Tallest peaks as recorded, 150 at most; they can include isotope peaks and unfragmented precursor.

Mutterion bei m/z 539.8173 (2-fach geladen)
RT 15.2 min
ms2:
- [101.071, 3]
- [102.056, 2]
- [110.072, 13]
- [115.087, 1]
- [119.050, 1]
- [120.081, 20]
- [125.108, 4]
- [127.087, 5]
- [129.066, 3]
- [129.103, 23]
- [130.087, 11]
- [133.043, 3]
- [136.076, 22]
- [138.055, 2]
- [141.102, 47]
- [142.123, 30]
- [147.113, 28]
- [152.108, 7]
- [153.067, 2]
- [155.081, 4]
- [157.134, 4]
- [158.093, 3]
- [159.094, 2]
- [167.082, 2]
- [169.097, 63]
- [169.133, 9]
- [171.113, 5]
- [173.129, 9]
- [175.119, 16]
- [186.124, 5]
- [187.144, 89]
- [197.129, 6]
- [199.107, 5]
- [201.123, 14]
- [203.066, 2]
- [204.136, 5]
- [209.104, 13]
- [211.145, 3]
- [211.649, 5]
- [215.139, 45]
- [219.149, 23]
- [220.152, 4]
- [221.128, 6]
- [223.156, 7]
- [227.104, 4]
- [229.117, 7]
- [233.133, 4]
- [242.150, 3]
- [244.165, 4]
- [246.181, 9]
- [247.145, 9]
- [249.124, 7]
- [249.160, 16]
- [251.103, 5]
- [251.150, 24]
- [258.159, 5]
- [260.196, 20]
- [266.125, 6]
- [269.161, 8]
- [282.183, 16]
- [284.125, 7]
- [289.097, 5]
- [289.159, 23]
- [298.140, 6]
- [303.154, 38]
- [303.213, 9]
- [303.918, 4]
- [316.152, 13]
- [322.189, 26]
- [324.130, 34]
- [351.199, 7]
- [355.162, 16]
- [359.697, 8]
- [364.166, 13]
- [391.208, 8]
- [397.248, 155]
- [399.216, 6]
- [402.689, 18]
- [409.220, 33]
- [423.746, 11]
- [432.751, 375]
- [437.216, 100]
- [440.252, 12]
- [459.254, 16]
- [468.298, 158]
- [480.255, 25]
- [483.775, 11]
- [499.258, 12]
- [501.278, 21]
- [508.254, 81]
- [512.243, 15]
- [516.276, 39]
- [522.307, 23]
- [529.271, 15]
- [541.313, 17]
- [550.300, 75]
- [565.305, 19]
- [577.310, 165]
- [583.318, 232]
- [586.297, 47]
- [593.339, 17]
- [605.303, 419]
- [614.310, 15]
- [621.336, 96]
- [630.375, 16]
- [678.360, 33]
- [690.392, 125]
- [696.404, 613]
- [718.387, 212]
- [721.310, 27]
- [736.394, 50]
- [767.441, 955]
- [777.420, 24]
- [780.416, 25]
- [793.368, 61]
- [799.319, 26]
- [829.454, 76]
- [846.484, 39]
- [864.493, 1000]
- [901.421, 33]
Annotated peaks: 147.113 -> y1 +K; 260.196 -> y2 +L; 468.298 -> y4 +AH; 583.318 -> y5 +D; 696.404 -> y6 +L; 767.441 -> y7 +A; 864.493 -> y8 +P; 432.751 -> y8 2+; 215.139 -> b2 +IT; 129.103 -> y1-H2O; 130.087 -> y1-NH3; 565.305 -> y5-H2O; 846.484 -> y8-H2O; 423.746 -> y8-H2O 2+; 197.129 -> b2-H2O; 187.144 -> a2; 141.102 -> internal PA-CO; 169.097 -> internal PA; 171.113 -> internal TP-CO; 199.107 -> internal TP; 201.123 -> internal LD-CO; 209.104 -> internal AH; 223.156 -> internal HL-CO; 229.117 -> internal LD; 251.150 -> internal HL; 282.183 -> internal PAL; 322.189 -> internal AHL; 324.130 -> internal DAH; 437.216 -> internal LDAH; 605.303 -> internal PALDAH; 110.072 -> immonium H
Proposed peptide: ITPALDAHLK
ID confidence: 99%
Mods: none | Formula: C49H83N13O14 | Matched intensity: 68% | Source protein: ATP synthase subunit alpha (PPAR00522_LOCUS16928, A0A7S0V9Y1) | Location: 542-551 | Residues whose order the peaks leave open: I1-T2, A7-H8

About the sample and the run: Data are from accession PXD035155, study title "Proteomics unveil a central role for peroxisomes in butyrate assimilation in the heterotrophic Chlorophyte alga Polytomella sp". Sample species: Polytomella sp. SAG 198.80. Experimental condition: strain: SAG 198.80; material: cells; medium: HAP medium with acetate (1 gC/L); time: exponential growth phase. enzyme=trypsin. The measurements were made on Q Exactive HF.